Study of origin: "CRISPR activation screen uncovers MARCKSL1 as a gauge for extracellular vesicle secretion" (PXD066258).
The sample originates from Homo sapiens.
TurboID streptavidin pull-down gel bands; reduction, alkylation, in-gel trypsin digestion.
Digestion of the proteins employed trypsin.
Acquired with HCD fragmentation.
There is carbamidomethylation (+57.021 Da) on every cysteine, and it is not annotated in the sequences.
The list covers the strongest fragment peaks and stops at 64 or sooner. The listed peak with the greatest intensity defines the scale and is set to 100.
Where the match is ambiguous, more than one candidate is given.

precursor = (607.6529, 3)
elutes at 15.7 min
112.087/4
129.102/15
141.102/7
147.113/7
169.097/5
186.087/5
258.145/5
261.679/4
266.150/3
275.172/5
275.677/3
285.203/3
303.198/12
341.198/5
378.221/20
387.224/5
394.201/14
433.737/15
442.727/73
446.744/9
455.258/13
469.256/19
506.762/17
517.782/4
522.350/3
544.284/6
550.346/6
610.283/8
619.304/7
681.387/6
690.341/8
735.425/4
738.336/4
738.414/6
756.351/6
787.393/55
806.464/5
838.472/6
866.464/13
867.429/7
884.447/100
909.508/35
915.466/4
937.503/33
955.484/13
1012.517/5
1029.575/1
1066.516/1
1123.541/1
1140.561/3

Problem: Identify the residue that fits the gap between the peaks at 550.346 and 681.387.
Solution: The gap amounts to 131.041; the matching residue is methionine (M) at residue mass 131.040.

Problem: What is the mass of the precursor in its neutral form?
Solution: Evaluating 3 × (m/z − 1.00728) gives 1819.937 Da.

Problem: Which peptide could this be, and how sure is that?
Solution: RKPPAMGQAPPATNEQK (almost certain, 99%)

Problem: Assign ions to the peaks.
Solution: y8 = 884.447; y8^2 = 442.727; y7 = 787.393; a9 = 909.508; b9 = 937.503; b9^2 = 469.256; y1-18 = 129.102; b8^2 = 433.737; y7^2 = 394.201; b8 = 866.464; y9 = 955.484; internal PPATNE = 610.283; y6 = 690.341; y1 = 147.113; y5 = 619.304; internal PA-28 = 141.102; y8-17 = 867.429; b6 = 681.387; b7 = 738.414; a8 = 838.472; b5 = 550.346; internal PA = 169.097; internal GQ = 186.087; b6^2 = 341.198; y2 = 275.172; y2-17 = 258.145; b10^2 = 517.782; imm R-17 = 112.087; b5^2 = 275.677; b2 = 285.203; internal PPA = 266.150; a5 = 522.350; y11 = 1140.561; y11-17 = 1123.541; y10-17 = 1066.516

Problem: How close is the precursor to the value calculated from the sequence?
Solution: The calculated m/z is 607.6527, so the error is +0.3 ppm.

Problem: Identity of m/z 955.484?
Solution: m/z 955.484, ion y9, the last 9 residues (APPATNEQK), charge 1+.

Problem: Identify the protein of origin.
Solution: Serine/threonine-protein kinase tousled-like 2 (TLK2, Q86UE8), residues 345 to 361.